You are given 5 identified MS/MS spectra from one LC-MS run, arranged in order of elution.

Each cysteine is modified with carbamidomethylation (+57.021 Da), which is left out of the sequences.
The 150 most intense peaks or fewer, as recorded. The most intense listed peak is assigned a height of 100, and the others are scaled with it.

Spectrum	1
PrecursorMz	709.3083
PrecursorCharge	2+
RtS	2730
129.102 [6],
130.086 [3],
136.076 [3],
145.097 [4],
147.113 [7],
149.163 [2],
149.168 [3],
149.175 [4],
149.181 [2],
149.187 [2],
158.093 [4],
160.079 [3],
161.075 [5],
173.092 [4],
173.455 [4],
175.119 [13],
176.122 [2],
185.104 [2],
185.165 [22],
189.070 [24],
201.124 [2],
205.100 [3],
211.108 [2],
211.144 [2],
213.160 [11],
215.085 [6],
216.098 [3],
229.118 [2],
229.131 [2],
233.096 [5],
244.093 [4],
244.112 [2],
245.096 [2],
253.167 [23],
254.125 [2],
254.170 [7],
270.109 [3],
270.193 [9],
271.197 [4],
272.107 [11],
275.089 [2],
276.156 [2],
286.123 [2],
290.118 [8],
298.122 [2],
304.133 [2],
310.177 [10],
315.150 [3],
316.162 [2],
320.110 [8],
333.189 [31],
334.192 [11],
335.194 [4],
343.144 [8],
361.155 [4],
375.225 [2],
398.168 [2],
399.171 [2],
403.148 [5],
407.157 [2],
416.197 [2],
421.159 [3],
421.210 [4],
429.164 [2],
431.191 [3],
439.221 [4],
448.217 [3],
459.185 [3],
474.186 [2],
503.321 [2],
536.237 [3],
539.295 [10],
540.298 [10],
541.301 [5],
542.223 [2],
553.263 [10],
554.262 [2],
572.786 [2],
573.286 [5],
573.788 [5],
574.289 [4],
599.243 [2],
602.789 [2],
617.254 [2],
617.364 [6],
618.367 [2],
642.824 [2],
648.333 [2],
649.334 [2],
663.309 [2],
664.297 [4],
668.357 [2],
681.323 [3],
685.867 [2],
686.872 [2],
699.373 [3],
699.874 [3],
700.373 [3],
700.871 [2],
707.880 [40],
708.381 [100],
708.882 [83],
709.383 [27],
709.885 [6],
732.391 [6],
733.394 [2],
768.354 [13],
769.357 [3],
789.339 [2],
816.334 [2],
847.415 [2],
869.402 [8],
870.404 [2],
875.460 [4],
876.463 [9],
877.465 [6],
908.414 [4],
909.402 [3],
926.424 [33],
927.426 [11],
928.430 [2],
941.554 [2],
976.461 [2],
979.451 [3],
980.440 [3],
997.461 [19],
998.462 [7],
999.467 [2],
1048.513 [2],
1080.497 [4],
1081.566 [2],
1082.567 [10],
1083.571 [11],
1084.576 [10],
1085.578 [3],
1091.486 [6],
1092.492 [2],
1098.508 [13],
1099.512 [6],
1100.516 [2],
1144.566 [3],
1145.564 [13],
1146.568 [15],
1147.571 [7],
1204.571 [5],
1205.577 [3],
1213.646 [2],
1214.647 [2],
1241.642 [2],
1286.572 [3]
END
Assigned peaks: y8 (926.424), b2 (189.070), y9 (997.461), y10 (1098.508), y6 (768.354), GMT-H2O internal (272.107), y8 iso1 (927.426), y4 (553.263), y2 (310.177), GMT internal (290.118), b3 (320.110), y7 (869.402), y9 iso1 (998.462), y1 (147.113), y10 iso1 (1099.512), y1-H2O (129.102), b4-H2O (403.148), a2 (161.075), y3 (439.221), y8-H2O (908.414), y3-H2O (421.210), GMTA internal (361.155), y5-NH3 (664.297), y10-H2O (1080.497), y12 (1286.572), y1-NH3 (130.086), y6 iso1 (769.357), y5 (681.323), y8-NH3 (909.402), b4 (421.159), y4-NH3 (536.237), SQNE internal (459.185), y9-NH3 (980.440), y9-H2O (979.451), imm(Y) (136.076), TSQN internal (431.191), y7 iso1 (870.404), MTA-H2O internal (286.123), y10 iso2 (1100.516), y5-H2O (663.309), y8 iso2 (928.430), y9 iso2 (999.467), y4 iso1 (554.262), NEY internal (407.157), b5-H2O (474.186), MTA internal (304.133)
Candidate: MGMTAGTSQNEYK - 0.99

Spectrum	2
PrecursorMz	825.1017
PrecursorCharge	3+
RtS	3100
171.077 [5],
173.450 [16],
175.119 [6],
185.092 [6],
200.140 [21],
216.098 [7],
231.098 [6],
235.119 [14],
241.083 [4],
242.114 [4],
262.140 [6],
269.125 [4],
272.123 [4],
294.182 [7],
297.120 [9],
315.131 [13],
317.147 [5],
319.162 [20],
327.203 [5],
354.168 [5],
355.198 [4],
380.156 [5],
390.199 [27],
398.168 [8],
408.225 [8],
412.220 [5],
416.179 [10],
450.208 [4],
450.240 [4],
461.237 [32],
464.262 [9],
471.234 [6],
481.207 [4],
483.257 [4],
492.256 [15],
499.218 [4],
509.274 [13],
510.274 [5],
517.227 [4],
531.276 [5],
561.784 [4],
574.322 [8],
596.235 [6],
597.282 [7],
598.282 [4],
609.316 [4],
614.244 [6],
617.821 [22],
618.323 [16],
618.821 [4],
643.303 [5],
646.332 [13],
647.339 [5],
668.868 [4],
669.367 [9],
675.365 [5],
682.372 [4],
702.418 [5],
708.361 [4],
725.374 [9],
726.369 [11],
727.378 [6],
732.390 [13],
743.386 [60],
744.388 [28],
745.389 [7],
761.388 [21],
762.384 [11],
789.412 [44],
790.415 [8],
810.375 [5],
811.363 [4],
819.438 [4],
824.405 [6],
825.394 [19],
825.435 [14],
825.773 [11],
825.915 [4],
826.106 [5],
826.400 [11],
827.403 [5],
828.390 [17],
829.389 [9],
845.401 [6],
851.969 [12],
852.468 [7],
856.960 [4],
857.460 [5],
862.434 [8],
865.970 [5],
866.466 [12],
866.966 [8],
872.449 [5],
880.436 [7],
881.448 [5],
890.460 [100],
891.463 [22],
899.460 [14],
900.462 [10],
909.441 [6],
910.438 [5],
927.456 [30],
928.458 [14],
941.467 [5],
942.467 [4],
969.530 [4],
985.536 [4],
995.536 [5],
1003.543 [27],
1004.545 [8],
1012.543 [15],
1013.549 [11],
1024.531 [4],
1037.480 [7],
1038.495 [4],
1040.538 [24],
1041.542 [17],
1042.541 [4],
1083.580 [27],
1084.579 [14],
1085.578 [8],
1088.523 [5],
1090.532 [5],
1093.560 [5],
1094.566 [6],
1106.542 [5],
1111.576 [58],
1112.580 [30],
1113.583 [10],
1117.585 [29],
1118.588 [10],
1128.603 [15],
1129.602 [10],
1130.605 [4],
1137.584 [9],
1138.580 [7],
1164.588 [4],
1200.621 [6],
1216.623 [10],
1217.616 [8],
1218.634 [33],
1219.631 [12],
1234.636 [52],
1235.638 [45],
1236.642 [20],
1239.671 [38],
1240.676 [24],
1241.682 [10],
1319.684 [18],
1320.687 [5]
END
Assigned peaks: y6 (743.386), b10 (1111.576), y11 (1234.636), y11 iso1 (1235.638), b11 (1239.671), b10 iso1 (1112.580), b8 (927.456), y6 iso1 (744.388), a10 (1083.580), b11 iso1 (1240.676), b9 (1040.538), y11²⁺ (617.821), y11 iso2 (1236.642), b9 iso1 (1041.542), b7 (828.390), y11²⁺ iso1 (618.323), PGSIH internal (492.256), a9 (1012.543), a10 iso1 (1084.579), a8 (899.460), b8 iso1 (928.458), y5 (646.332), y4 (509.274), a9 iso1 (1013.549), a8 iso1 (900.462), b11 iso2 (1241.682), y11-H2O (1216.623), b10 iso2 (1113.583), b7 iso1 (829.389), y6-H2O (725.374), y10 (1137.584), a10 iso2 (1085.578), y3 (408.225), y11-H2O iso1 (1217.616), y7-H2O (862.434), y10 iso1 (1138.580), y7 (880.436), y2 (294.182), y6 iso2 (745.389), PHTNF internal (597.282), ERGQ internal (471.234), b8-H2O (909.441), b10-H2O iso1 (1094.566), a2 (231.098), y5 iso1 (647.339), b10-H2O (1093.560), b16-H2O²⁺ iso1 (857.460), b16²⁺ (865.970), b8-H2O iso1 (910.438), y4 iso1 (510.274), b5 (643.303), b7-H2O (810.375), b16-H2O²⁺ (856.960), PGSI internal (355.198), b7-NH3 (811.363), b12²⁺ (668.868), precursor-NH3³⁺ (819.438), PGS internal (242.114), y11²⁺ iso2 (618.821), b2-H2O (241.083), b9 iso2 (1042.541), b19-H2O²⁺ (1024.531), y18-NH3²⁺ (985.536), PHTNF internal iso1 (598.282), PHTN internal (450.208)
Candidate: EEVERGQVLAKPGSIHPHTNFK - 0.99

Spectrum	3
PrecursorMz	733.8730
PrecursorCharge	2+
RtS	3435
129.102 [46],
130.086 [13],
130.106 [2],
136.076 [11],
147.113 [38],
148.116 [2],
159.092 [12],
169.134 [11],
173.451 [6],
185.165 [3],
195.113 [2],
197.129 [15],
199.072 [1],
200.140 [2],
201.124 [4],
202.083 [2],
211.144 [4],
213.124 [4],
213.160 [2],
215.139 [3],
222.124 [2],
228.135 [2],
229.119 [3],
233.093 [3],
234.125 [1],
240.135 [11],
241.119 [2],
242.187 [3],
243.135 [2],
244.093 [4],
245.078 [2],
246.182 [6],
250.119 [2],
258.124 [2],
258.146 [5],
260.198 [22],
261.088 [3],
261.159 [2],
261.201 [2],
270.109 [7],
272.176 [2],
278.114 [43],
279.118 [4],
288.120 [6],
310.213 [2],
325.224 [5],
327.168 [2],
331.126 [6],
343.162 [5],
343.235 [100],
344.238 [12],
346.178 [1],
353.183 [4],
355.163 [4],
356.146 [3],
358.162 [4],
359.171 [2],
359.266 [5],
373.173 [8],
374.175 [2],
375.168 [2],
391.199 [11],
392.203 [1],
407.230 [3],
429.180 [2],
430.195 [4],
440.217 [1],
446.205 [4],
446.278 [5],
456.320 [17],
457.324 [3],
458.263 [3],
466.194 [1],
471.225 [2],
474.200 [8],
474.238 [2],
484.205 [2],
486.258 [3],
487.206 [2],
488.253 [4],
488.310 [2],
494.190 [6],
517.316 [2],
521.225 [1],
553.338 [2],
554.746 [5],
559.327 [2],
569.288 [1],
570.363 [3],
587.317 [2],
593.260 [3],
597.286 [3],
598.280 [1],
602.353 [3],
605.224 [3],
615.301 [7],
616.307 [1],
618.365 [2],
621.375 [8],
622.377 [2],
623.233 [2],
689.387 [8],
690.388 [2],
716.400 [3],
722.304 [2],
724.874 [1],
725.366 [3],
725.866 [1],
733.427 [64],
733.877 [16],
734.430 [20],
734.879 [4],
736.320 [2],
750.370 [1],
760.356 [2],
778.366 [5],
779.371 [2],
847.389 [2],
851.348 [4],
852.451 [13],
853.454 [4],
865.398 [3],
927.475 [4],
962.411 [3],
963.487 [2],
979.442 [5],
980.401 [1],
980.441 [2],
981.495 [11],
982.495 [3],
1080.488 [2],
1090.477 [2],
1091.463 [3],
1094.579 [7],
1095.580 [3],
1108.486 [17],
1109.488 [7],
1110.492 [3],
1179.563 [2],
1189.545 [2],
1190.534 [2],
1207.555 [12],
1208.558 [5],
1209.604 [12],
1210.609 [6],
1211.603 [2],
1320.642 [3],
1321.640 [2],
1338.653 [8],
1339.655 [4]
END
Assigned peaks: y1-H2O (129.102), y1 (147.113), y2 (260.198), b9 (1108.486), precursor²⁺ (733.877), y1-NH3 (130.086), y7 (852.451), b10 (1207.555), y10 (1209.604), imm(Y) (136.076), b2-H2O (240.135), y8 (981.495), y11 (1338.653), y6 (689.387), b3 (373.173), b5 (615.301), b9 iso1 (1109.488), y9 (1094.579), y10 iso1 (1210.609), SNE internal (331.126), EYSN internal (494.190), y3 (359.266), b6 (778.366), b8 (979.442), b10 iso1 (1208.558), b9²⁺ (554.746), NEV internal (343.162), b2 (258.146), EDL internal (358.162), y7 iso1 (853.454), y11 iso1 (1339.655), SNEV internal (430.195), b3-H2O (355.163), b5-H2O (597.286), b3-NH3 (356.146), precursor-NH3²⁺ (725.366), a4 (458.263), y8 iso1 (982.495), b9-NH3 (1091.463), y2-H2O (242.187), y9 iso1 (1095.580), b7 (865.398), b4 (486.258), b11 (1320.642), b8-NH3 (962.411), b9 iso2 (1110.492), y5 (602.353), b7-H2O (847.389), y4 (488.310), EDLE internal (487.206), b2-NH3 (241.119), y2 iso1 (261.201), y1-H2O iso1 (130.106), a10 (1179.563), b10-H2O (1189.545), b10-NH3 (1190.534), b11 iso1 (1321.640), y6 iso1 (690.388), a9 (1080.488), b6 iso1 (779.371), y8-H2O (963.487), y1 iso1 (148.116), b3 iso1 (374.175), b9-H2O (1090.477), y10 iso2 (1211.603), b8 iso1 (980.441), b6-H2O (760.356), a6 (750.370), b5 iso1 (616.307), DLEY internal (521.225), precursor-H2O²⁺ (724.874), b5-NH3 (598.280), precursor-NH3²⁺ iso1 (725.866)
Candidate: KEDLEYSNEVIK - 0.99

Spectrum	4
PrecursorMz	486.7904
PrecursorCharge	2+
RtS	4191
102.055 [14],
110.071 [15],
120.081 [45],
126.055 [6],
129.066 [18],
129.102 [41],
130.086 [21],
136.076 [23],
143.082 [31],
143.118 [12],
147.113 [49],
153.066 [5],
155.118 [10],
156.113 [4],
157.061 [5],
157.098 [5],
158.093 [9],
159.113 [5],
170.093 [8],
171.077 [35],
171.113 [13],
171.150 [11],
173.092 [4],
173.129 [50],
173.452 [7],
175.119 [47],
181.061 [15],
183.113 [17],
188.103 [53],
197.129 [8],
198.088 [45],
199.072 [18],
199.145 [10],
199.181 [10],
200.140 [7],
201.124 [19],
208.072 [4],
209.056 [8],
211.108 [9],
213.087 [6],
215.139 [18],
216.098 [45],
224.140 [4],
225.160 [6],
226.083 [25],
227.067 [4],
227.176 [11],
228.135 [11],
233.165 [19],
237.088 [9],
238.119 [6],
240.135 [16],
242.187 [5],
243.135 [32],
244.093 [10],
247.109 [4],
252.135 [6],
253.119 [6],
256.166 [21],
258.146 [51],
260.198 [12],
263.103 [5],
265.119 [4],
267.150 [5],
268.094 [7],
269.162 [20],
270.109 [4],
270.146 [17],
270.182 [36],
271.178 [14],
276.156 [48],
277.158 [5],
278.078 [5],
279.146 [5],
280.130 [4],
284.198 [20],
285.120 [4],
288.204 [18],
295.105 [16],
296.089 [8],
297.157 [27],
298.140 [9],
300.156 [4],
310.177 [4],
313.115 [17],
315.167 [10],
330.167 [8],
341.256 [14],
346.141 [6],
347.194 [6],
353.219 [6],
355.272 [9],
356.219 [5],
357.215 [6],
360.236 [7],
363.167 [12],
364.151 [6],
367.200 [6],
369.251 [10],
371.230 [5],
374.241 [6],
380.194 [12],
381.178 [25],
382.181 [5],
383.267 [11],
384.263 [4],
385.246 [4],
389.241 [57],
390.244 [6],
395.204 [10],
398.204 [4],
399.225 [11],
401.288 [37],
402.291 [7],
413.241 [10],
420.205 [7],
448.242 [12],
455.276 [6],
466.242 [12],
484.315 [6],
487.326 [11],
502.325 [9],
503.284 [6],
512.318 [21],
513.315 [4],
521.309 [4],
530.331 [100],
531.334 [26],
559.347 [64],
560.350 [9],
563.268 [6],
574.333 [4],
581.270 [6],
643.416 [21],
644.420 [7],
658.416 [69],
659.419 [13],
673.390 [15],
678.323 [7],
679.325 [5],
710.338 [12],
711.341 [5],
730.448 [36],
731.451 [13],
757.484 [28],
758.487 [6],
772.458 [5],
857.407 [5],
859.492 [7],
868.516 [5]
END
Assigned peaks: y6 (658.416), y5 (559.347), y3 (389.241), a2 (188.103), y2-H2O (258.146), y1 (147.113), y2 (276.156), b2-H2O (198.088), b2 (216.098), y1-H2O (129.102), VGI internal (270.182), y7 (757.484), b3-H2O (297.157), y1-NH3 (130.086), VVG internal (256.166), GIL internal (284.198), b2-NH3 (199.072), imm(E) (102.055), y6 iso1 (659.419), VGIL internal (383.267), VVGI internal (369.251), b3 (315.167), GILE internal (413.241), y4 (502.325), y5 iso1 (560.350), b3-NH3 (298.140), TVVG internal (357.215), y3 iso1 (390.244), y7 iso1 (758.487), y4-H2O (484.315), y3-H2O (371.230), y2 iso1 (277.158), ILE internal (356.219)
Candidate: NTVVGILEK - 0.99
Apparently also in the isolation window: ENSIELLR/2 at m/z 487.27, with y1 (175.119), b2 (244.093), y2 (288.204), y3 (401.288), y4 (530.331), y5 (643.416), y6 (730.448)

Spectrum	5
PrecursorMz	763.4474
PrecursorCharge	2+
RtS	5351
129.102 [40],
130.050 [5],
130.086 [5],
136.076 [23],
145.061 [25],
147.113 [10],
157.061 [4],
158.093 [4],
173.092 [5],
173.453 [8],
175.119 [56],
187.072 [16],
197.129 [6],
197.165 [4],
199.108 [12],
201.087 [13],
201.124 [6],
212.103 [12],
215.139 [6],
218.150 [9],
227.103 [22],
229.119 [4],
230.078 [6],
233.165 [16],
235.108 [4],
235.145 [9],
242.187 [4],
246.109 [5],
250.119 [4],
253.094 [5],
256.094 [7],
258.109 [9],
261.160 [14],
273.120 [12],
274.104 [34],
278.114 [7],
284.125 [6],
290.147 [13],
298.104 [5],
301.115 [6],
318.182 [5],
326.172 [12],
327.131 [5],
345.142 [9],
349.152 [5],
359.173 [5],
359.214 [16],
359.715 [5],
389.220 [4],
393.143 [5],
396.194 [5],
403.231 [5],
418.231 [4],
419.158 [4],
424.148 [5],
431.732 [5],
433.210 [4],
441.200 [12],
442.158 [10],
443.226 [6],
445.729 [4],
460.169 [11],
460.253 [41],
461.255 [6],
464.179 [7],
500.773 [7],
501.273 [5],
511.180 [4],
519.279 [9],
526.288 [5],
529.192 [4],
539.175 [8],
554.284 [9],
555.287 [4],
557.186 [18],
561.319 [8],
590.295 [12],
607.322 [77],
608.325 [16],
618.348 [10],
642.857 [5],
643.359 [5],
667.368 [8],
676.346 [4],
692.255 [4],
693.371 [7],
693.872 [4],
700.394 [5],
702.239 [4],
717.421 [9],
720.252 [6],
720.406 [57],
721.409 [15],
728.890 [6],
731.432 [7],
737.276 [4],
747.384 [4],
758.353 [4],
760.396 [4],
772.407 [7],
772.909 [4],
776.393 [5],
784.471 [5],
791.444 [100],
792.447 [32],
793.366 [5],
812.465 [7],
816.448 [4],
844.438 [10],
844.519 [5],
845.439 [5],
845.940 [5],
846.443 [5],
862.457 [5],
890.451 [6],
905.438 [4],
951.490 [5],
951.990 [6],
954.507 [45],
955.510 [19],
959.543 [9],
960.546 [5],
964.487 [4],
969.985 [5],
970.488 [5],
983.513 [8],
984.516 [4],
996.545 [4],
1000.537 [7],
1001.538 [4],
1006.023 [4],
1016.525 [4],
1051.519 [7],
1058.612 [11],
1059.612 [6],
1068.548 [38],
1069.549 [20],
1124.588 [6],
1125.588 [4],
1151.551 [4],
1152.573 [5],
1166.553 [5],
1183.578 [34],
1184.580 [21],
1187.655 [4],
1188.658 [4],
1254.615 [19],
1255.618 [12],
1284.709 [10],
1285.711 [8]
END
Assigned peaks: y1-H2O (129.102), y10 (1058.612), y6 (618.348), y12 (1284.709), y1 (147.113), y5 (519.279), y9 (959.543), y2 (218.150), y12 iso1 (1285.711), y7 (731.432), y2-NH3 (201.124), y10 iso1 (1059.612), y12²⁺ (642.857), y1-NH3 (130.086), y9 iso1 (960.546), y12²⁺ iso1 (643.359), y8 (844.519), y11 (1187.655), y4 (418.231), b2 (242.187), y11 iso1 (1188.658)
Candidate: KLPEVDLIVTAEAK - 0.90
Apparently also in the isolation window: SGEADNYAIFGIDR/2 at m/z 764.36, with b2 (145.061), y1 (175.119), b3 (274.104), y2 (290.147), b4 (345.142), y3 (403.231), b5 (460.169), y4 (460.253), y5 (607.322), y6 (720.406), b7 (737.276), y7 (791.444), y8 (954.507), y9 (1068.548), y10 (1183.578), y11 (1254.615)

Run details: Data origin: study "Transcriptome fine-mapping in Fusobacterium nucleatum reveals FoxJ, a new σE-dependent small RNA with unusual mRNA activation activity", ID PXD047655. This sample is of Fusobacterium nucleatum subsp. nucleatum ATCC 23726 origin. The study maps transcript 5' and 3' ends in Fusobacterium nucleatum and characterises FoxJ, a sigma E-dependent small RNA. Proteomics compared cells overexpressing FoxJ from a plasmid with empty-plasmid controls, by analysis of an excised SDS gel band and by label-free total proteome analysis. Sample details: strain: ATCC 23726; material: cells; genome: NZ_CP028109.1. The proteins had been digested by trypsin. Peptides were fragmented with HCD and the spectra were recorded on Orbitrap Fusion.